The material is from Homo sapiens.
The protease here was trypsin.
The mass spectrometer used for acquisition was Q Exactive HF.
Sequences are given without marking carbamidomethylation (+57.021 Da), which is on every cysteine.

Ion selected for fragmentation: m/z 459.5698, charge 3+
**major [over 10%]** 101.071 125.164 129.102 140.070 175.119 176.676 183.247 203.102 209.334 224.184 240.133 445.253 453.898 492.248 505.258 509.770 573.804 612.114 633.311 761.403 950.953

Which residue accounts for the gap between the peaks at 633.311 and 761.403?
Measured gap 128.092 versus residue mass 128.095: a match to lysine (K).

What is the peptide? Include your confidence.
TEGAEKKQQMAR - very high, 99%

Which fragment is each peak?
imm Q: 101.071
y1: 175.119
a2: 203.102
y7++: 445.253
p-NH3+++: 453.898
b9-NH3++: 492.248
y4: 505.258
y8++: 509.770
y10++: 573.804
y5: 633.311
y6: 761.403

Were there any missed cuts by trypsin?
No cut occurred after K6 and K7, so the count is 2.